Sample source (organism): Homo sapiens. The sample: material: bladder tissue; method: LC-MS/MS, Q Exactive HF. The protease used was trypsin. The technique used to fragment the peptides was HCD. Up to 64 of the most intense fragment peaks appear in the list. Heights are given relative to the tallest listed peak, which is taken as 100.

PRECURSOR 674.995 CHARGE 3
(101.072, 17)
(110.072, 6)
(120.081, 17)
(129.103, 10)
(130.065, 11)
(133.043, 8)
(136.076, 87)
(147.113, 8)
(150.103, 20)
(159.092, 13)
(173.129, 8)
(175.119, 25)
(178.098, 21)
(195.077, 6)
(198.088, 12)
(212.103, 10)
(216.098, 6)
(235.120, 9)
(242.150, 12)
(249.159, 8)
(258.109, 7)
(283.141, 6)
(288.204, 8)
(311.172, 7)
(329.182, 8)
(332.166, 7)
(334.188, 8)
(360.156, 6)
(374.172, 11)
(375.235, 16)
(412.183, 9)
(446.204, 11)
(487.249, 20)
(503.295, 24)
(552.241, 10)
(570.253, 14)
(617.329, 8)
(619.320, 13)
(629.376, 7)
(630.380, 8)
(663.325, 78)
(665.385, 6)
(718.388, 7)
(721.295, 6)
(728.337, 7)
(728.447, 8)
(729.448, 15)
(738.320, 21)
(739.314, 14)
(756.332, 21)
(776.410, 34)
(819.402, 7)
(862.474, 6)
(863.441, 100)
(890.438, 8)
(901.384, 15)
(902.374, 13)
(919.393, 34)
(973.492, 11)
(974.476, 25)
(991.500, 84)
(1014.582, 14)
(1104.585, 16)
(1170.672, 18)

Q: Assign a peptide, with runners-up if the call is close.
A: NPAEGTWYIQSLC[+57.0215]QSLR
Confidence in the match: 99%

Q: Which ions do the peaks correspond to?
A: 175.12: y1; 288.20: y2; 375.24: y3; 503.30: y4; 663.33: y5; 332.17: y5^2; 776.41: y6; 863.44: y7; 991.50: y8; 1104.59: y9; 212.10: b2; 283.14: b3; 412.18: b4; 570.25: b6; 756.33: b7; 919.39: b8; 973.49: y8-H2O; 974.48: y8-NH3; 487.25: y8-H2O^2; 195.08: b2-NH3; 552.24: b6-H2O; 738.32: b7-H2O; 901.38: b8-H2O; 902.37: b8-NH3; 728.34: a7; 198.09: QS-H2O internal; 216.10: QS internal; 242.15: IQ internal; 258.11: AEG internal; 311.17: IQS-H2O internal; 329.18: IQS internal; 101.07: imm(Q); 133.04: imm(C(cam)); 136.08: imm(Y); 159.09: imm(W)